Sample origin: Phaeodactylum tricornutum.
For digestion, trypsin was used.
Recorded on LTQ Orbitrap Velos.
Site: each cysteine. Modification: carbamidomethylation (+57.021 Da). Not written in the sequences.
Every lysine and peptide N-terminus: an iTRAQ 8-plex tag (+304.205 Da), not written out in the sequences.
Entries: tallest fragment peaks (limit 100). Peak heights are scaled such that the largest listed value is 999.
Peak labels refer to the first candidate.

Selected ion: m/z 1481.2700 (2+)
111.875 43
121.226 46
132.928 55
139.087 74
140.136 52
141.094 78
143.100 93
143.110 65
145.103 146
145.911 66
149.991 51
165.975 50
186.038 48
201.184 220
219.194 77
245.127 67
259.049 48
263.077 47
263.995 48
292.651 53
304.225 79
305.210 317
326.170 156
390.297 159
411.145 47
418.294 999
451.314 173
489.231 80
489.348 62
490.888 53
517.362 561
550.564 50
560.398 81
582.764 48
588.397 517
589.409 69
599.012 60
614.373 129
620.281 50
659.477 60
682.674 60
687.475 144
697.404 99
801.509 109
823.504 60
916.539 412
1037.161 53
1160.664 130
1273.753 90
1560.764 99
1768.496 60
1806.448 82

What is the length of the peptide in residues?
Residues: 19.

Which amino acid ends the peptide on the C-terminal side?
K, that is, lysine.

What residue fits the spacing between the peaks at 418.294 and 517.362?
gap=99.068; residue=valine (V); residue mass=99.068

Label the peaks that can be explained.
245.127 = internal-PF | 305.210 = whole tag | 326.170 = internal-PVE | 390.297 = a1 | 418.294 = b1 | 451.314 = y1 | 489.231 = internal-PVEY | 517.362 = b2 | 560.398 = a3 | 588.397 = b3 | 614.373 = y2 | 687.475 = b4 | 801.509 = b5 | 916.539 = b6 | 1160.664 = b8 | 1273.753 = b9

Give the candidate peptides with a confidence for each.
IVAVNDPFIPVEYM(ox)EYM(ox)YK, probability 99%

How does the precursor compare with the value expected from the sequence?
Computed m/z 1481.2655, giving +3.0 ppm error.

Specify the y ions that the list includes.
y1 and y2.

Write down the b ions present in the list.
b1, b2, b3, b4, b5, b6, b8 and b9.

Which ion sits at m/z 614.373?
The signal at m/z 614.373 is annotated y2: the last 2 residues (YK), charge 1+.